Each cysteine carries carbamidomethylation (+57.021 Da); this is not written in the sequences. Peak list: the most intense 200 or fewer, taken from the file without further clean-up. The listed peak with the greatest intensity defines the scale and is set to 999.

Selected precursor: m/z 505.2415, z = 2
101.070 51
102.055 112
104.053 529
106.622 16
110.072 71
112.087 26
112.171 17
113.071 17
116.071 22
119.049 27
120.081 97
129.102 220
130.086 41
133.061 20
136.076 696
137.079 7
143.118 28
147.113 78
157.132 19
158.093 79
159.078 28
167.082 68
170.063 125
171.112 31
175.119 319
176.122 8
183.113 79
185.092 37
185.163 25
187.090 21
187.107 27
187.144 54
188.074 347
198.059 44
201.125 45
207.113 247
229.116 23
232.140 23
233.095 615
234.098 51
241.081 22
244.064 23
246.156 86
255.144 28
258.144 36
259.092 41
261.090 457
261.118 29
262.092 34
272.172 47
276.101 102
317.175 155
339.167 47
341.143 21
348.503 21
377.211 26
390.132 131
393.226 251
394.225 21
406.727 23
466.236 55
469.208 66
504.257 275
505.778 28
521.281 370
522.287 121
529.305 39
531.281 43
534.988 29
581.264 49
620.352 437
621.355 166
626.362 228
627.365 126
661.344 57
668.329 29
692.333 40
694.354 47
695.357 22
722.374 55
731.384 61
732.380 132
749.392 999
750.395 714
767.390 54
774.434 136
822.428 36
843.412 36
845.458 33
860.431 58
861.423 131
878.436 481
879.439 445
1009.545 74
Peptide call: MEEVQFAR (very high, 99%)
Modified residues: none | Calculated monoisotopic mass: 1008.4699 Da | Precursor error: -1.4 ppm | Explained intensity: 59% | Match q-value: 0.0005 | Species: Drosophila melanogaster | Observed mass: 1008.468 Da
Peaks accounted for: 101.070 Imm-Q, 102.055 Imm-E, 104.053 Imm-M, 112.087 Imm-R-NH3, 120.081 Imm-F, 158.093 y1-NH3, 175.119 y1, 176.122 y1 isotope, 201.125 internal EV-CO, 229.116 internal EV, 233.095 a2, 234.098 a2 isotope, 241.081 internal EE-H2O, 246.156 y2, 259.092 internal EE, 261.090 b2, 262.092 b2 isotope, 390.132 b3, 393.226 y3, 521.281 y4, 522.287 y4 isotope, 620.352 y5, 621.355 y5 isotope, 731.384 y6-H2O, 749.392 y6, 750.395 y6 isotope, 860.431 y7-H2O, 878.436 y7, 879.439 y7 isotope

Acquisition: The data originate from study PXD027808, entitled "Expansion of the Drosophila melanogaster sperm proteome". The sample analysed here came from Drosophila melanogaster. Experimental condition: strain: w1118; material: sperm from seminal vesicles; time: 7 days old; medium: cornmeal medium. Cleavage enzyme: trypsin. Spectrometer: Q Exactive.